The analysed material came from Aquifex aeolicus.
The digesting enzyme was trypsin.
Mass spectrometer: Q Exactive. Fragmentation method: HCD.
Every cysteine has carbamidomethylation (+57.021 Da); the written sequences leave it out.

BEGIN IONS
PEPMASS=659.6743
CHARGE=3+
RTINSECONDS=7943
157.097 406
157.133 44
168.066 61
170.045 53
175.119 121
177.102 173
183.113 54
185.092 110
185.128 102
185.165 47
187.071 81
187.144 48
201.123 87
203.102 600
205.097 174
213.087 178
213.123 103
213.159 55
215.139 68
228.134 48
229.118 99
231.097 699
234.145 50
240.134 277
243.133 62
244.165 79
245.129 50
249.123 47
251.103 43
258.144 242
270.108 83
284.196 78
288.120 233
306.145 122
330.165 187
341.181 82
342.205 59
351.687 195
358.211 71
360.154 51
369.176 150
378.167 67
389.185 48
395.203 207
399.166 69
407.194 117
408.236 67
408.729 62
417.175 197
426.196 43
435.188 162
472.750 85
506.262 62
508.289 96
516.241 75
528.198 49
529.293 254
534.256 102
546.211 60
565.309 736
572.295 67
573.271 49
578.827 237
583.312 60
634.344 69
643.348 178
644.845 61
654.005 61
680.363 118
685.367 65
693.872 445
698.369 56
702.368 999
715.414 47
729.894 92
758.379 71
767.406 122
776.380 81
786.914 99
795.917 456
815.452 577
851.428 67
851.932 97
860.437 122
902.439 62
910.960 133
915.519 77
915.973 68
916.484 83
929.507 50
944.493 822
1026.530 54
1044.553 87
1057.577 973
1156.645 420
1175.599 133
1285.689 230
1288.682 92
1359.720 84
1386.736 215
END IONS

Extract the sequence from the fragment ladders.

Precursor neutral mass is 1976.001 Da (m/z 659.6743, charge state 3+).

Start at 19.018 (water plus a proton) and follow the y series from the C-terminus:
y1 175.119: +156.101 = R
y3 395.203: +220.084 = possibly G + Y
y4 508.289: +113.086 = L/I
y5 565.309: +57.020 = G
y6 702.368: +137.059 = H
y7 815.452: +113.084 = L/I
y8 944.493: +129.041 = E
y9 1057.577: +113.084 = L/I
y10 1156.645: +99.068 = V
y11 1285.689: +129.044 = E
y12 1386.736: +101.047 = T
From the final y ion to the whole peptide (MH+): 590.27 = a gap that this step does not resolve

b ions, from the N-terminus, starting at a proton (1.007):
b ion 157.097: +156.090 = possibly R, or G + V
b ion 258.144: +101.047 = T

Across the two ladders, b 258.144 to the complement of y 1386.736: 333.14 = possibly F + W

So far the sequence reads [156.090 Da]T[333.14 Da]TEVLELHGL[220.084 Da]R, with masses in place of the unread parts. L is written for L/I.

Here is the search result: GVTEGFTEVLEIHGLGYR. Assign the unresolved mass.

- GV: calculated 156.090, observed 156.090
- EGF: calculated 333.132, observed 333.14
- GY: calculated 220.085, observed 220.084
The peptide's calculated mass is 1976.000 Da.

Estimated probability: 0.99
Labelled peaks:
mz,ion
702.368,y6
1057.577,y9
944.493,y8
565.309,y5
231.097,internal TE
203.102,internal TE-CO
815.452,y7
795.917,y14^2
693.872,y12^2
1156.645,y10
157.097,b2
240.134,b3-H2O
529.293,y9^2
258.144,b3
578.827,y10^2
288.120,internal TEG
1285.689,y11
1386.736,y12
395.203,y3
351.687,y6^2
330.165,internal VTE
213.087,internal TE-H2O
643.348,y11^2
205.097,internal GF
177.102,internal GF-CO
435.188,internal TEGF
369.176,b4-H2O
910.960,y16^2
767.406,y13^2
306.145,internal GFT
860.437,y15^2
175.119,y1
786.914,y14-H2O^2
229.118,internal EV
851.932,y15-NH3^2
508.289,y4
201.123,internal VT
472.750,y8^2
270.108,internal TEG-H2O
187.071,internal EG
634.344,y11-H2O^2
215.139,internal LE-CO
851.428,y15-H2O^2
378.167,internal FTE
243.133,internal LE
342.205,internal EVL
213.159,internal VL
183.113,internal VT-H2O
360.154,internal FTE-H2O
573.271,b6-H2O
228.134,internal GLG
249.123,internal FT
185.165,internal VL-CO
426.196,b5-H2O